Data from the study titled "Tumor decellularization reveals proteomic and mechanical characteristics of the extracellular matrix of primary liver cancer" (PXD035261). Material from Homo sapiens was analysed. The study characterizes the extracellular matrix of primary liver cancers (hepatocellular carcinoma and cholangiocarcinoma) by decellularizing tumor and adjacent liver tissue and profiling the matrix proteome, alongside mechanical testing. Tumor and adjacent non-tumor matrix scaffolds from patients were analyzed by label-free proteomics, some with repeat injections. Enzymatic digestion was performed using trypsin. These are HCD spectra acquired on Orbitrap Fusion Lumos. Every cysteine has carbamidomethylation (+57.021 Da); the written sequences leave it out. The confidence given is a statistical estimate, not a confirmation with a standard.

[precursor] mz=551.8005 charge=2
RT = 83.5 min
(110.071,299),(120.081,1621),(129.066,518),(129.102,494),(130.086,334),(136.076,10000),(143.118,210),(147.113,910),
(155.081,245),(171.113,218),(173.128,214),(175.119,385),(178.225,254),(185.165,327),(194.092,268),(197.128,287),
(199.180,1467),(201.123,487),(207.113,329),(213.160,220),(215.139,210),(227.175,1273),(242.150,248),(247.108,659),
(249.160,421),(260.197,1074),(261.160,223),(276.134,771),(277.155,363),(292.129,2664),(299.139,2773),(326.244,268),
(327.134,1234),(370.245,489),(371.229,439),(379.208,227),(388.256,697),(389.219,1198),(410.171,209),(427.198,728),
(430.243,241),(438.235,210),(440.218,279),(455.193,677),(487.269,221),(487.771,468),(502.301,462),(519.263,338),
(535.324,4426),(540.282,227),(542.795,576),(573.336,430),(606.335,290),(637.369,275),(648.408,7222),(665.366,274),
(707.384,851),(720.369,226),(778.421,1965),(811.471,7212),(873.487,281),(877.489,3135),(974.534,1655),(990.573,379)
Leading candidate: GAYYIFQIK
Confidence: 99%
Chemical formula: C55H79N11O13
Calculated monoisotopic mass: 1101.5859 Da
Precursor error: +0.5 ppm
Protein: Fibulin-5 (FBLN5, Q9UBX5)
Taxon: Homo sapiens
Observed mass: 1101.586 Da
Specificity: one end was not made by the enzyme
Order taken from the database: G1-A2
Assignments: 147.113 = y1, 260.197 = y2, 388.256 = y3, 535.324 = y4, 648.408 = y5, 811.471 = y6, 974.534 = y7, 487.771 = y7(2+), 129.066 = b2, 292.129 = b3, 455.193 = b4, 129.102 = y1-H2O, 130.086 = y1-NH3, 370.245 = y3-H2O, 371.229 = y3-NH3, 427.198 = a4, 542.795 = parent-H2O(2+), 242.150 = internal QI, 249.160 = internal YI-CO, 261.160 = internal IF, 276.134 = internal FQ, 277.155 = internal YI, 299.139 = internal YY-CO, 327.134 = internal YY, 389.219 = internal IFQ, 440.218 = internal YYI, 502.301 = internal IFQI, 120.081 = immonium F, 136.076 = immonium Y